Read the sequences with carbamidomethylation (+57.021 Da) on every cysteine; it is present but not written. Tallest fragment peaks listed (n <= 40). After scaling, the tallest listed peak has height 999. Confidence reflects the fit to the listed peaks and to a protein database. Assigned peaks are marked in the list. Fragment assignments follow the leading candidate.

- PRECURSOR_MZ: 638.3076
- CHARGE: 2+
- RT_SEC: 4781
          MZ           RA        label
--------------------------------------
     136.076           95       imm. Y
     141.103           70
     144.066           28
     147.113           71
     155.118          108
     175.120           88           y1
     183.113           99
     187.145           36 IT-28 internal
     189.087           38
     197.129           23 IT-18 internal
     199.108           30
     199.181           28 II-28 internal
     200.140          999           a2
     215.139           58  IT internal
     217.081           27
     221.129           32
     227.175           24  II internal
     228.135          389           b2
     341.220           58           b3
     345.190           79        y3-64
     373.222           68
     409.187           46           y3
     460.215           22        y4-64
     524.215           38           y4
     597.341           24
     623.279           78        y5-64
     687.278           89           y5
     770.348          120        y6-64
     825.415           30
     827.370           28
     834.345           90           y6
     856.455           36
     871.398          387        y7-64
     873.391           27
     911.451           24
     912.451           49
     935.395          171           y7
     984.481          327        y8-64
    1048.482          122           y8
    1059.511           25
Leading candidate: NIITFYDM(ox)SR, almost certain
Monoisotopic mass: 1274.5965 Da; Share of listed intensity explained: 81%; Taxon: Bombyx mori; Observed mass: 1274.601 Da

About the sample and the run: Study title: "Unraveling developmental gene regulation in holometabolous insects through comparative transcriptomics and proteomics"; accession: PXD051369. Source organism: Bombyx mori. Digestion enzyme: trypsin. Fragmentation was carried out by HCD, with Orbitrap Exploris 480 as the instrument.